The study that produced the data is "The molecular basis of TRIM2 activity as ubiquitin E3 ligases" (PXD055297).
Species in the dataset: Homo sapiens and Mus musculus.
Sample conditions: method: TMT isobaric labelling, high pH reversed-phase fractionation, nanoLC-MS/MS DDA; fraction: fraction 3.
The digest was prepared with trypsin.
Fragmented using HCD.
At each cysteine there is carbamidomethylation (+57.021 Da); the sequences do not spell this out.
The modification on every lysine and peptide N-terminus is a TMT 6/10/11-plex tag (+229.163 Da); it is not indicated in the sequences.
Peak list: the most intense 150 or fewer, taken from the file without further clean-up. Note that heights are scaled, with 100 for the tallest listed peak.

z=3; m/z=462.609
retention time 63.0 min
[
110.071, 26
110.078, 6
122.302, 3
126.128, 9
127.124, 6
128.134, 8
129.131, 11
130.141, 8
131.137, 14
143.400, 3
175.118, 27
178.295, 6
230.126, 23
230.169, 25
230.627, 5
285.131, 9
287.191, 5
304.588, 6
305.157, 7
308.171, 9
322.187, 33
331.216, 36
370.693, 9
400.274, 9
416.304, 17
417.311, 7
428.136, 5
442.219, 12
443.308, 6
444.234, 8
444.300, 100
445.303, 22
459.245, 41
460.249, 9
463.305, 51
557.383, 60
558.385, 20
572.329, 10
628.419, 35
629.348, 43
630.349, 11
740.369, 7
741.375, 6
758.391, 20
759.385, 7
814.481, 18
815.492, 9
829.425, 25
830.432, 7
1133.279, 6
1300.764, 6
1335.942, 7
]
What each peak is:
y1 +R	175.118
y2 +F	322.187
y3 +H	459.245
y3^2	230.126
y4 +L	572.329
y5 +G	629.348
y6 +E	758.391
y7 +A	829.425
b1 +T	331.216
b2 +I	444.300
b3 +L	557.383
b4 +A	628.419
b6 +EG	814.481
y2-17	305.157
y3-17	442.219
y6-18^2	370.693
a2	416.304
int HF	285.131
int GLH	308.171
imm. H	110.071
whole tag	230.169
reporter ion	126.128
reporter ion	127.124
reporter ion	128.134
reporter ion	129.131
reporter ion	130.141
reporter ion	131.137
y3^2 13C	230.627
a2 13C	417.311
b2 13C	445.303
y3 13C	460.249
b3 13C	558.385
y5 13C	630.349
y7 13C	830.432
Assignment: TILAEGLHFR, probability 0.99
Modifications: only the fixed ones
Neutral mass: 1384.805 Da